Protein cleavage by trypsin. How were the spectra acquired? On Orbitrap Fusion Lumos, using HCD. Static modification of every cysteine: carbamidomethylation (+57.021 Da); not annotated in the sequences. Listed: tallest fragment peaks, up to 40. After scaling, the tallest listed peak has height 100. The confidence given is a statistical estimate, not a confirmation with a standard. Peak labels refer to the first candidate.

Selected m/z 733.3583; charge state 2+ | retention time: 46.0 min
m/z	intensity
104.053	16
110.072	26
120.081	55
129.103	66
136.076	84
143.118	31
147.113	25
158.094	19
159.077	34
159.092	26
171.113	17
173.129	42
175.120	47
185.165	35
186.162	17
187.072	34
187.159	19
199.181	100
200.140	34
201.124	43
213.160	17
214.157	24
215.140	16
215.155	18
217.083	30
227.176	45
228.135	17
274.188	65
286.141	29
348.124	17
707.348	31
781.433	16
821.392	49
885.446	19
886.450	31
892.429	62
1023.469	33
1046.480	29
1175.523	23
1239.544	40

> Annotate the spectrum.
104.053 = immonium M; 120.081 = immonium F; 158.094 = y1-NH3; 173.129 = int(LS-CO); 175.120 = y1; 199.181 = a2; 201.124 = int(LS); 217.083 = int(SE); 227.176 = b2; 274.188 = y2; 348.124 = int(SEM); 707.348 = y6; 821.392 = y7; 892.429 = y8; 1023.469 = y9; 1239.544 = y11

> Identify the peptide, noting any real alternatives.
LLSEMANGNFDVR
Confidence: 99%

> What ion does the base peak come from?
At m/z 199.181 the ion is a2, which denotes the first 2 residues (LL), charge 1+, minus CO.

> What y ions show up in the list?
y1, y2, y6, y7, y8, y9 and y11.

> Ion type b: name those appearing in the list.
b2.

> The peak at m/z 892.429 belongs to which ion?
The annotation at m/z 892.429 is y8, which stands for the last 8 residues (ANGNFDVR), charge 1+.